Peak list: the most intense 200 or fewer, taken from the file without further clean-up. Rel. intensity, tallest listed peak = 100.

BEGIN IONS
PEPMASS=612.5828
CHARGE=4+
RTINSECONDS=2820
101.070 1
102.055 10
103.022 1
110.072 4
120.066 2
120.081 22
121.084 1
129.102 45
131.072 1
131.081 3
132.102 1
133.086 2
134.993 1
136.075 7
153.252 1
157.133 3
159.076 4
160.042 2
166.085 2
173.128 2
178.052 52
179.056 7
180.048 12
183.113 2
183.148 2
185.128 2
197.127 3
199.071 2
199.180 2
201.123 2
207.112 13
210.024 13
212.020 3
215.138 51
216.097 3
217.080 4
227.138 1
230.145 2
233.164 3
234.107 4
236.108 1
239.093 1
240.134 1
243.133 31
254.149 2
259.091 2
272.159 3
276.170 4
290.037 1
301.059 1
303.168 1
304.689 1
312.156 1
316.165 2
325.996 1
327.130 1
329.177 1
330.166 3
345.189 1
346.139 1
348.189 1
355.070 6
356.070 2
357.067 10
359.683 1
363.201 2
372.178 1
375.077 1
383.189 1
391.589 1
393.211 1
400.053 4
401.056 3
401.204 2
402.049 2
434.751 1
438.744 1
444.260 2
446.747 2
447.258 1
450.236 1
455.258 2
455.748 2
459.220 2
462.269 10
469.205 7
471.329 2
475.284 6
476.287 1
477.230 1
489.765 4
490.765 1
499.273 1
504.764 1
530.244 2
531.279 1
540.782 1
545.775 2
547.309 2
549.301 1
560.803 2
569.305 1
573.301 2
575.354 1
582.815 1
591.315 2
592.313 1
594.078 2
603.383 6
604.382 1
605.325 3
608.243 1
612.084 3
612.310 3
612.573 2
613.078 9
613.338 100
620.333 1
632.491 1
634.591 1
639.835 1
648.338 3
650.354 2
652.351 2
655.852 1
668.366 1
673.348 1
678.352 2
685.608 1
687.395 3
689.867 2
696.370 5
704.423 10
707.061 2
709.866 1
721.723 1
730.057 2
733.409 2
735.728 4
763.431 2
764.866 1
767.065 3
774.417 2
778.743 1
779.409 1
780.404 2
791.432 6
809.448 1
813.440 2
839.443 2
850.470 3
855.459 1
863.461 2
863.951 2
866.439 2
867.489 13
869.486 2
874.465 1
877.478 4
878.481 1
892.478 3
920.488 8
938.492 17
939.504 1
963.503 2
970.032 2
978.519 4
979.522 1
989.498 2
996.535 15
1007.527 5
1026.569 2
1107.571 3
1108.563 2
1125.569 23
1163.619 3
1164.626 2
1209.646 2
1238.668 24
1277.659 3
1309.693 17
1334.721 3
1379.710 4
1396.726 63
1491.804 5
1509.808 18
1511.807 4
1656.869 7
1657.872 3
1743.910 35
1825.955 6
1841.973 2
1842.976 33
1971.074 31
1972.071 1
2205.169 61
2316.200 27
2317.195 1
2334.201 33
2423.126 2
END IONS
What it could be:
* LESFKVSFLSALEEYTKKLNT (99%)
Precursor mass error: +1.0 ppm
Share of listed intensity explained: 57%
Cleavages seen: 18 of 20
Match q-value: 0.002
Protein: Apolipoprotein A-I (APOA1, P02647)
Residues: 246-266
Taxon: Homo sapiens
Observed mass: 2446.302 Da
Stretches of unproven order: V6-S7, K18-L19
Fragment assignments: [(102.055, "y1-H2O+"), (120.066, "y1+"), (120.081, "imm F"), (121.084, "imm F 13C"), (131.081, "int(SA-CO)"), (136.075, "imm Y"), (157.133, "int(AL-CO)"), (159.076, "int(SA)"), (173.128, "int(LS-CO)"), (183.113, "int(LS-H2O)"), (185.128, "int(AL)"), (201.123, "int(LS)"), (215.138, "a2+"), (216.097, "y2-H2O+"), (217.080, "y2-NH3+"), (234.107, "y2+"), (243.133, "b2+"), (254.149, "int(LSA-H2O)"), (259.091, "int(EE)"), (272.159, "int(LSA)"), (276.170, "int(FK)"), (303.168, "b5++"), (312.156, "b3-H2O+"), (329.177, "y3-H2O+"), (330.166, "b3+"), (345.189, "int(SFK-H2O)"), (348.189, "int(SFL)"), (363.201, "int(SFK)"), (372.178, "int(LEE)"), (393.211, "int(YTK)"), (401.204, "int(SALE)"), (447.258, "int(VSFL)"), (459.220, "b4-H2O+"), (462.269, "int(SFKV)"), (471.329, "int(TKKL)"), (475.284, "y4+"), (476.287, "y4+ 13C"), (477.230, "b4+"), (489.765, "y8-H2O++"), (560.803, "b10-H2O++"), (603.383, "y5+"), (604.382, "y5+ 13C"), (605.325, "b5+"), (687.395, "y6-NH3+"), (689.867, "y12-H2O++"), (704.423, "y6+"), (735.728, "y19+++"), (763.431, "a7+"), (778.743, "y20+++"), (791.432, "b7+"), (850.470, "y7-NH3+"), (863.461, "y15-H2O++"), (863.951, "y15-NH3++"), (867.489, "y7+"), (920.488, "b8-H2O+"), (938.492, "b8+"), (939.504, "b8+ 13C"), (978.519, "y8-H2O+"), (979.522, "y8-H2O+ 13C"), (996.535, "y8+"), (1107.571, "y9-H2O+"), (1125.569, "y9+"), (1209.646, "b11+"), (1238.668, "y10+"), (1309.693, "y11+"), (1379.710, "y12-NH3+"), (1396.726, "y12+"), (1491.804, "y13-H2O+"), (1509.808, "y13+"), (1656.869, "y14+"), (1657.872, "y14+ 13C"), (1825.955, "y16-NH3+"), (1842.976, "y16+"), (1971.074, "y17+"), (1972.071, "y17+ 13C"), (2205.169, "y19+"), (2316.200, "y20-H2O+"), (2317.195, "y20-H2O+ 13C"), (2334.201, "y20+")]

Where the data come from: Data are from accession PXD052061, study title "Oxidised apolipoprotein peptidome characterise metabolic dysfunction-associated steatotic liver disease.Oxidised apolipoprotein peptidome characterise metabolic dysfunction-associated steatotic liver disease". The origin of the sample is Homo sapiens. The sample: material: serum. Measurement was carried out with no protease digestion. Acquired on Q Exactive.